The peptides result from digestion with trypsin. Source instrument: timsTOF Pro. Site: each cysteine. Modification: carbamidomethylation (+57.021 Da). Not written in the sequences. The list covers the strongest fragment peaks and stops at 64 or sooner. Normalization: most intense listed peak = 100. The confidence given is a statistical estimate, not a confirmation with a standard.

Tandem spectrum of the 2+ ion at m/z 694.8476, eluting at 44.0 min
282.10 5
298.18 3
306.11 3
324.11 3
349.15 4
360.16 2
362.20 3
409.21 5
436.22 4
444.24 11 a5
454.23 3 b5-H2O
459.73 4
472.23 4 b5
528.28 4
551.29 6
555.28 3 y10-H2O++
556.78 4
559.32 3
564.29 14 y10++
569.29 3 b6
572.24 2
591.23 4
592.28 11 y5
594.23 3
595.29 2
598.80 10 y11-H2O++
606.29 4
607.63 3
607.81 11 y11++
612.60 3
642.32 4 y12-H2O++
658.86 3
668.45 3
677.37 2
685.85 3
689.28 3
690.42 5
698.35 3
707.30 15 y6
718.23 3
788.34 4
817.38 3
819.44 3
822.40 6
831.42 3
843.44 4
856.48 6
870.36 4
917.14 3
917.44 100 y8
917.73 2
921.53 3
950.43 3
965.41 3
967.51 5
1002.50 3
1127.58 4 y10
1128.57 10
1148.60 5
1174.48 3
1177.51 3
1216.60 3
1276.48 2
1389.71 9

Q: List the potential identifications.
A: SSSPIPIDGTCVR [high]

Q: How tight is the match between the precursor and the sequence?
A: The m/z calculates to 694.8456, so the error is +2.9 ppm.

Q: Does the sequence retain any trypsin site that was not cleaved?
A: The peptide contains none.